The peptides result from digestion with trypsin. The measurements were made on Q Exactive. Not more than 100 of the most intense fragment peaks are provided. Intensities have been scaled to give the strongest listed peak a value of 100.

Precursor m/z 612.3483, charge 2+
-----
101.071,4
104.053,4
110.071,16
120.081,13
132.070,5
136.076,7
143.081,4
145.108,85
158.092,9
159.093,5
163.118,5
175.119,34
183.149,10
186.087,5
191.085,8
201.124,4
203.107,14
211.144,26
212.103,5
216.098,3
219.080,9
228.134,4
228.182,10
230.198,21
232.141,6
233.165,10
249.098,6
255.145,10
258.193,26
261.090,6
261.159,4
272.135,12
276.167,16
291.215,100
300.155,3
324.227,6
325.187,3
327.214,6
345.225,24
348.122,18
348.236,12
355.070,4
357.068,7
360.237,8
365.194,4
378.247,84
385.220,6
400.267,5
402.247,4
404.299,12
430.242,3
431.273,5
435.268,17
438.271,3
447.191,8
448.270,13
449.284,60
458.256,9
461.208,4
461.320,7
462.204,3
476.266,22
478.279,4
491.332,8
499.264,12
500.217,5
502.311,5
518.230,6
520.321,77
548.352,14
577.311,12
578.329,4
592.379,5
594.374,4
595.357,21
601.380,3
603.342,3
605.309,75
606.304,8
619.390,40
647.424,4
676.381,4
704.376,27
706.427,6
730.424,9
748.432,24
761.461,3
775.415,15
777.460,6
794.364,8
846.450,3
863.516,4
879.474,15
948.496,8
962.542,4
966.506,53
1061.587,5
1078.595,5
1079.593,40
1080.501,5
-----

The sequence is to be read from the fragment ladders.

The 2+ precursor at m/z 612.3483 corresponds to a neutral mass of 1222.682 Da.

y ions: C-terminus first, starting mass water plus a proton (19.018):
y1 291.215: +272.197 = K(+144.10)
y2 378.247: +87.032 = S
y3 449.284: +71.037 = A
y4 520.321: +71.037 = A
y5 619.390: +99.069 = V
y6 748.432: +129.042 = E
y7 879.474: +131.042 = M
y8 966.506: +87.032 = S
MH+ exceeds the last y ion by 257.18, corresponding to L/I with the terminal +144.10

For the b series, read from the N-terminus and start from a proton (1.007):
b1 258.193: +257.186 = L/I with the terminal +144.10
b2 345.225: +87.032 = S
b3 476.266: +131.041 = M
b4 605.309: +129.043 = E
b5 704.376: +99.067 = V
b6 775.415: +71.039 = A
b7 846.450: +71.035 = A
Step from the final b ion to the whole peptide (MH+ - H2O): 359.23 = a gap consistent with K(+144.10) + S

(itraq4)-ISMEVAASK(itraq4) is the matched peptide, and its calculated mass is 1222.683 Da. Caveat: nothing in these steps tells L from I.

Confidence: very strong
Peak labels: Imm-M at 104.053; internal AA at 143.081; intact tag at 145.108; internal SM-CO at 191.085; internal SM at 219.080; a1 at 230.198; b1 at 258.193; internal ME at 261.090; y1 at 291.215; internal EVA at 300.155; b2-H2O at 327.214; b2 at 345.225; internal SME at 348.122; y2-H2O at 360.237; y2 at 378.247; y3-H2O at 431.273; internal SMEV at 447.191; a3 at 448.270; y3 at 449.284; b3-H2O at 458.256; b3 at 476.266; y4-H2O at 502.311; y4 at 520.321; a4 at 577.311; y5-H2O at 601.380; parent-H2O++ at 603.342; b4 at 605.309; y5 at 619.390; a5 at 676.381; b5 at 704.376; y6-H2O at 730.424; y6 at 748.432; b6 at 775.415; b7 at 846.450; y7 at 879.474; y8-H2O at 948.496; y8 at 966.506